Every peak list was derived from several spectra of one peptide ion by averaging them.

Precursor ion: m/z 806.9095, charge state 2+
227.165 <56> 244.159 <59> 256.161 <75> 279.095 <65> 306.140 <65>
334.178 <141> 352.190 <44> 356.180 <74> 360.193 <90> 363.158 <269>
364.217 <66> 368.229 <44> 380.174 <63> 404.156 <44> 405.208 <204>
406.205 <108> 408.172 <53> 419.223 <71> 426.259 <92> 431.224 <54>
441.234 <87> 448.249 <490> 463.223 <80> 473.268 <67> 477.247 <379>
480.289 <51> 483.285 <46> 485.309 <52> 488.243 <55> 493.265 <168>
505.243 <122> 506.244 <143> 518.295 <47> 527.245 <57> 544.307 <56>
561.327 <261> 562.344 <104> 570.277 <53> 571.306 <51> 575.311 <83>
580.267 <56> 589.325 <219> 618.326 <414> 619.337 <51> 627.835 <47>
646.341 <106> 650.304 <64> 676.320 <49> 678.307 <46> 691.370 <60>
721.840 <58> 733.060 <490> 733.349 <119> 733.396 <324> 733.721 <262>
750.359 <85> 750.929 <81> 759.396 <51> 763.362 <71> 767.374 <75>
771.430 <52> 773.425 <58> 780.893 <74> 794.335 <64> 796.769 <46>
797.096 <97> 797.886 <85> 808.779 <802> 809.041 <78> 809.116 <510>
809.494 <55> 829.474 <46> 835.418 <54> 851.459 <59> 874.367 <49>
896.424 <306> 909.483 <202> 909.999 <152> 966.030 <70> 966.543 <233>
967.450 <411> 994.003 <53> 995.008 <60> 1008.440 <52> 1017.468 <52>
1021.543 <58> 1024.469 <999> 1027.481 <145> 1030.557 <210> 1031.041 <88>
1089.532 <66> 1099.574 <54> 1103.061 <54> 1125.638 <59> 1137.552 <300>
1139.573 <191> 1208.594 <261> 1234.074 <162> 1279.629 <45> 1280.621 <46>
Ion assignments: 256.161 internal AAL, 306.140 internal YAA, 334.178 b3+, 363.158 internal GYAA, 405.208 b4+, 406.205 b4+ isotope, 419.223 internal YAAL, 505.243 y4+, 561.327 a6+, 571.306 b6-H2O+, 589.325 b6+, 618.326 y5+, 619.337 y5+ isotope, 646.341 b7+, 721.840 y13++, 733.349 y6+, 750.359 y14++, 797.886 precursor-H2O++, 896.424 y7+, 967.450 y8+, 1024.469 y9+, 1137.552 y10+, 1208.594 y11+, 1279.629 y12+, 1280.621 y12+ isotope
Sequence: LGYAALGAYDLGSWR
Estimated confidence: confident
Other contenders: none in contention
Chemical formula: C75H109N19O21 | Matched intensity: 36% | Bonds covered: 11 of 14

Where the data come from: Taxonomy: Zea mays. Peptides were fragmented with CID.